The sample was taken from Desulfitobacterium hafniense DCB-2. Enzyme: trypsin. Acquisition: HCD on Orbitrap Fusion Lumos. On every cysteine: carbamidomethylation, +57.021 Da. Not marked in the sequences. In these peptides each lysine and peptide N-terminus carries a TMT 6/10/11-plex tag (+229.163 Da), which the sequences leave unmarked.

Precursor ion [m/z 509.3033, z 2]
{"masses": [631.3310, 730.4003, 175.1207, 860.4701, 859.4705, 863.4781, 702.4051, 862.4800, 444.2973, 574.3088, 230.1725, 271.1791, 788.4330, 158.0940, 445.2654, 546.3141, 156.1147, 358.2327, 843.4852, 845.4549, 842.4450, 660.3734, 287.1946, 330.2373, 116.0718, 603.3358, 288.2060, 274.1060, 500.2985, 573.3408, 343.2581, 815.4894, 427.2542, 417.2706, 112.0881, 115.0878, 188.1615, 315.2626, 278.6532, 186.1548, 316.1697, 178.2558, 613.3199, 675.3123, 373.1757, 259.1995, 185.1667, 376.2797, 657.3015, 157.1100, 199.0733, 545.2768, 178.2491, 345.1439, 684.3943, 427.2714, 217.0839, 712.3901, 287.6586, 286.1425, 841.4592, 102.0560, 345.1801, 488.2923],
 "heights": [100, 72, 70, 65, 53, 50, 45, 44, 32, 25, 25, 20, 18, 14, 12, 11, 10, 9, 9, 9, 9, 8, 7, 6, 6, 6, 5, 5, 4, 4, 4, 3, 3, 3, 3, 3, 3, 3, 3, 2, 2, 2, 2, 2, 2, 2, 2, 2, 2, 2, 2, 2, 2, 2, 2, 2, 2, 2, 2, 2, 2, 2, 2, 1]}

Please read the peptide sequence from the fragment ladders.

The precursor is at m/z 509.3033, its charge is 2+, and its neutral mass is 1016.592 Da.

y series | from C-terminus | start H2O + H+ (19.018):
y1 175.1207: +156.1029 = R
y2 288.2060: +113.0853 = L/I
y 444.2973: +156.0913 = a gap consistent with R, or G + V
y 573.3408: +129.0435 = E
y 660.3734: +87.0326 = S
Spacing between the final y ion and MH+: 357.23 = a gap consistent with Q, or A + G, after taking off the terminal +229.16

b ladder as read from the N-terminus, with a proton (1.007) as the base:
b1 287.1946: +286.1873 = G with the terminal +229.16
b2 358.2327: +71.0381 = A
b3 445.2654: +87.0327 = S
b4 574.3088: +129.0434 = E
b5 631.3310: +57.0222 = G
b6 730.4003: +99.0693 = V
b7 843.4852: +113.0849 = L/I
From: last b ion; to: whole peptide (MH+ - H2O); difference: 156.10 = R

GASEGVIR matches; calculated mass 1016.582 Da. The steps do not tell L from I, so the letters chosen there are not shown by the ladders.

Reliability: 99%
Peaks accounted for:
mz,ion
175.1207,y1
288.2060,y2
444.2973,y4
573.3408,y5
660.3734,y6
287.1946,b1
358.2327,b2
445.2654,b3
574.3088,b4
631.3310,b5
730.4003,b6
843.4852,b7
157.1100,y1-18
158.0940,y1-17
271.1791,y2-17
427.2714,y4-17
427.2542,b3-18
613.3199,b5-18
712.3901,b6-18
259.1995,a1
330.2373,a2
417.2706,a3
546.3141,a4
603.3358,a5
702.4051,a6
815.4894,a7
500.2985,precursor-18^2
199.0733,int SE-18
217.0839,int SE
274.1060,int SEG
286.1425,int EGV
345.1439,int ASEG
373.1757,int SEGV
102.0560,imm. E
112.0881,imm. R-17
230.1725,tag ion